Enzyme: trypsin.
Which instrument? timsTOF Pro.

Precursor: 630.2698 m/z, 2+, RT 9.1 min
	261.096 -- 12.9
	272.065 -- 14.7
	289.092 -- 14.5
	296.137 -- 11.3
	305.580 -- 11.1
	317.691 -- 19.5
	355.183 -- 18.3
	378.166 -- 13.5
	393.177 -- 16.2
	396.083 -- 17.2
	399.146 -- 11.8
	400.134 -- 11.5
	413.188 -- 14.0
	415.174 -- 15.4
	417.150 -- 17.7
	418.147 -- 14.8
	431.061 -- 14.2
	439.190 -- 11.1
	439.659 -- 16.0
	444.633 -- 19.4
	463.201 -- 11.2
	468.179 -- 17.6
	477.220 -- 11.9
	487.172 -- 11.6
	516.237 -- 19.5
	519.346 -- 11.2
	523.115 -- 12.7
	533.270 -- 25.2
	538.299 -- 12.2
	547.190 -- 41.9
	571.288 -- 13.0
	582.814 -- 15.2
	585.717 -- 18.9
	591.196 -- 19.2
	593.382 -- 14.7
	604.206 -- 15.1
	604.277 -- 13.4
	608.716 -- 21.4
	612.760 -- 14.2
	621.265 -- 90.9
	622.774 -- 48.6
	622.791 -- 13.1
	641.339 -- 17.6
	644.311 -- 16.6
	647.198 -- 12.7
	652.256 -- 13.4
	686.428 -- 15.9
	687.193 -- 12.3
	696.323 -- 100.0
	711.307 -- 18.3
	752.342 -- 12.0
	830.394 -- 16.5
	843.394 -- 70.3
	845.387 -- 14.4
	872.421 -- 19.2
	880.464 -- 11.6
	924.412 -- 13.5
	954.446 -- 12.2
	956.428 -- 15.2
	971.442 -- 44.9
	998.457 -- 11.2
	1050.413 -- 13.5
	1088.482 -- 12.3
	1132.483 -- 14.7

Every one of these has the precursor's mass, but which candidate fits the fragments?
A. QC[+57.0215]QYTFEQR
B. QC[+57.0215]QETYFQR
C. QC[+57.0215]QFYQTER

Answer: C
In terms of matched b and y ions, the counts are 4 for A, 4 for B and 6 for C.

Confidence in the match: 98%
Fragment matches:
* 261.10 = a2
* 272.07 = b2-NH3
* 289.09 = b2
* 399.15 = b3-H2O
* 400.13 = b3-NH3
* 413.19 = y6-H2O^2+
* 417.15 = b3
* 439.19 = int QFY
* 477.22 = y7-H2O^2+
* 516.24 = y4-NH3
* 533.27 = y4
* 547.19 = b4-NH3
* 621.27 = prec-H2O^2+
* 696.32 = y5
* 843.39 = y6
* 954.45 = y7-NH3
* 971.44 = y7